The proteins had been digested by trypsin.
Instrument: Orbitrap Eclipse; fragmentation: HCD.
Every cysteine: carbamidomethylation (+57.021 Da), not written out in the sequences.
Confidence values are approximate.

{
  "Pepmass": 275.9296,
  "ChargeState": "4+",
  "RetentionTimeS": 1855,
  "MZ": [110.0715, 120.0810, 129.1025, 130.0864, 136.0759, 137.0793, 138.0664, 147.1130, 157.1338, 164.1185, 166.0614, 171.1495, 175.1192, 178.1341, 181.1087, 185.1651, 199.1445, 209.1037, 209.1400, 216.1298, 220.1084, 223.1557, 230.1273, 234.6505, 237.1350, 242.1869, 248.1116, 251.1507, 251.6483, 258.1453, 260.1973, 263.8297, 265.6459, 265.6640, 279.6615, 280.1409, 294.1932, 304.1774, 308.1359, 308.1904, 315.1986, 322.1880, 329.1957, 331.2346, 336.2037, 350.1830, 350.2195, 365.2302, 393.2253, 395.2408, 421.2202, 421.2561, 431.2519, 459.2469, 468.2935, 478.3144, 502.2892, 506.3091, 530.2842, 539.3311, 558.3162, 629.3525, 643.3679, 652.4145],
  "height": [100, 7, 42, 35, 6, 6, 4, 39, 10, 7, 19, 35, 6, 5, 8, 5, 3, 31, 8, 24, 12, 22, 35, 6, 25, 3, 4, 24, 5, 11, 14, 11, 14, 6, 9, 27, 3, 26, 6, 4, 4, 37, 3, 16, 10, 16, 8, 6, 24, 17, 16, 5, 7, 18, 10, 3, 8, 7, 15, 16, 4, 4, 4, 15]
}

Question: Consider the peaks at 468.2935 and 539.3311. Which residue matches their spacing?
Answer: Delta = 71.0376; match: alanine (A) (residue mass 71.0371).

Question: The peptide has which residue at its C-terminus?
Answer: Lysine, i.e. K.

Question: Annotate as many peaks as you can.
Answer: 147.11 (y1 +K); 260.20 (y2 +L); 331.23 (y3 +A); 468.29 (y4 +H); 234.65 (y4(2+)); 539.33 (y5 +A); 652.41 (y6 +L); 395.24 (y7(2+) +H); 263.83 (y7(3+)); 421.26 (b8(2+)); 129.10 (y1-18); 130.09 (y1-17); 242.19 (y2-18); 185.17 (a2); 280.14 (internal AHA); 322.19 (internal HLA); 336.20 (internal VVH); 350.22 (internal VHL); 393.23 (internal LAHA); 459.25 (internal HLAH); 110.07 (imm. H)

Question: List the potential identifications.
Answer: IVVHLAHALK - 99%